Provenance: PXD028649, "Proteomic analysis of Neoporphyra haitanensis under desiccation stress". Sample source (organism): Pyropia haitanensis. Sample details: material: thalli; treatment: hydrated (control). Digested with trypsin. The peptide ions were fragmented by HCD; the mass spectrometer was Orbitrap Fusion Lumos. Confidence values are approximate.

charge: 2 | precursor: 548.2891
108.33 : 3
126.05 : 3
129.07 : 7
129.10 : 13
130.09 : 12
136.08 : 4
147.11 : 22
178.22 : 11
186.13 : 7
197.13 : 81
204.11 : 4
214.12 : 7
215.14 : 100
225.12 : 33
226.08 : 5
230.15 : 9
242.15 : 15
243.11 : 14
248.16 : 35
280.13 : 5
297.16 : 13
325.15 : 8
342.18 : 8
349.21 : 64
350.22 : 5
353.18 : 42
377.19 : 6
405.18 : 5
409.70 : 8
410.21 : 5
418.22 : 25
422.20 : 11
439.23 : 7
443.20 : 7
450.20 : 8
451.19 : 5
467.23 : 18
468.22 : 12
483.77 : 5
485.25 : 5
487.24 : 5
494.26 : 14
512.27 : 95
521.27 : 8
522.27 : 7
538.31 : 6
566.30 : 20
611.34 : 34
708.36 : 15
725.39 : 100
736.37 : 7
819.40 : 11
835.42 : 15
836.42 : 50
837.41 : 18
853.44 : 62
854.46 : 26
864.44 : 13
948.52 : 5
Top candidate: ELQNVYTTK (0.99)
Elemental formula: C48H78N12O17; Theoretical neutral mass: 1094.5608 Da; Precursor error: +2.6 ppm; Matched intensity: 70%; Cleavages seen: 8 of 8; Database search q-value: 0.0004; Source protein: Uncharacterized protein (I4F81_005570, A0ACC3BYQ3); Residues: 88-96
Matched peaks:
215.14 → a2
725.39 → y6
512.27 → y4
349.21 → y3
853.44 → y7
836.42 → y7-NH3
353.18 → b3-H2O
248.16 → y2
611.34 → y5
225.12 → b2-H2O
418.22 → y7-H2O++
147.11 → y1
566.30 → b5-H2O
467.23 → b4-H2O
242.15 → internal LQ
708.36 → y6-NH3
494.26 → y4-H2O
243.11 → internal QN
129.10 → y1-H2O
130.09 → y1-NH3
230.15 → y2-H2O
377.19 → internal NVY
483.77 → y8++
948.52 → y8-H2O
136.08 → imm(Y)